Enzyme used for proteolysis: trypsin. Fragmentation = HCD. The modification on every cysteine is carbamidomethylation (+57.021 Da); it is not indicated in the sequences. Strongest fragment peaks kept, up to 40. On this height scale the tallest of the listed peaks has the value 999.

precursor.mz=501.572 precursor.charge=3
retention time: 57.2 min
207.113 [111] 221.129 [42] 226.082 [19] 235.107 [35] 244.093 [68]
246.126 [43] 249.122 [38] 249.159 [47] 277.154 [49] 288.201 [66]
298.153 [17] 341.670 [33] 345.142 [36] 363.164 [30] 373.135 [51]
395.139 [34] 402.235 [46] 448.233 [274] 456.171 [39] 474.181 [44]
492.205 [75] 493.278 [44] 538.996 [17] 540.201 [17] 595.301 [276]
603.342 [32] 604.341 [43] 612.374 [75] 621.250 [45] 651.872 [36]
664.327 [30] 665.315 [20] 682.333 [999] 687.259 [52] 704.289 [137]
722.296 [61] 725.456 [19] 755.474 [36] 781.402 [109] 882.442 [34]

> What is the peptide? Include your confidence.
FTNEETVSFCLR
Assignment confidence: confident, 99%
Competing matches: none

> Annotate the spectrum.
207.113: internal-SF-CO; 221.129: a2; 226.082: internal-NE-H2O; 235.107: internal-SF; 244.093: internal-NE; 249.122: b2; 288.201: y2; 298.153: y4²⁺; 341.670: y5²⁺; 345.142: internal-TNE; 363.164: b3; 373.135: internal-NEE; 395.139: internal-SFC; 448.233: y3; 474.181: internal-TNEE; 492.205: b4; 595.301: y4; 621.250: b5; 664.327: y5-H2O; 665.315: y5-NH3; 682.333: y5; 704.289: b6-H2O; 722.296: b6; 781.402: y6; 882.442: y7

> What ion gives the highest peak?
Ion y5 is the peak at m/z 682.333: the last 5 residues (SFCLR), charge 1+.